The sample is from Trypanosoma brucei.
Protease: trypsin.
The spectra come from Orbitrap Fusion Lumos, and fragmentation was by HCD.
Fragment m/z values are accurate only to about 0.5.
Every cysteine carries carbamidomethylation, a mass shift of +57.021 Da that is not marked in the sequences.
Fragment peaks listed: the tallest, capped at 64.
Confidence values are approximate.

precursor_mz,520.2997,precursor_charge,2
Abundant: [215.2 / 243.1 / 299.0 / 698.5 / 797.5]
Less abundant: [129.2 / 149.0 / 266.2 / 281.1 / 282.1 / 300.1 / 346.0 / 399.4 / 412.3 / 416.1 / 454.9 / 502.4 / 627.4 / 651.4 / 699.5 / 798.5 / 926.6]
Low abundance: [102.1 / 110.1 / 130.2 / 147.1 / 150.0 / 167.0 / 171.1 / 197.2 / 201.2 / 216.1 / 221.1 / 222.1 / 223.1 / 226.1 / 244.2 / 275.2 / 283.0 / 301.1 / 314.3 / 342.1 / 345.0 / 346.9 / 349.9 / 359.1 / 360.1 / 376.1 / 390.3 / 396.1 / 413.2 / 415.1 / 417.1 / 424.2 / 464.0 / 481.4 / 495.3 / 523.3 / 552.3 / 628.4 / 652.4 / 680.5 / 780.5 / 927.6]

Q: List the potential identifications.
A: LEVASQHKK (99%)

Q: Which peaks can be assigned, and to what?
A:
mz,ion
147.1,y_1
275.2,y_2
412.3,y_3
627.4,y_5
698.5,y_6
349.9,y_6²⁺
797.5,y_7
399.4,y_7²⁺
926.6,y_8
464.0,y_8²⁺
243.1,b_2
342.1,b_3
413.2,b_4
628.4,b_6
129.2,y_1-H2O
680.5,y_6-H2O
780.5,y_7-NH3
215.2,a_2
110.1,imm. H
699.5,y_6 iso1
798.5,y_7 iso1
927.6,y_8 iso1

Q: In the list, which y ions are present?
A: y1, y2, y3, y5, y6, y7 and y8.

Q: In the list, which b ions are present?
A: b2, b3, b4 and b6.

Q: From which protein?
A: 73 kDa paraflagellar rod protein (PFRC, Q26789), residues 365 to 373.

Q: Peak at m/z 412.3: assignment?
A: The ion y_3 accounts for m/z 412.3: the last 3 residues (HKK), charge 1+.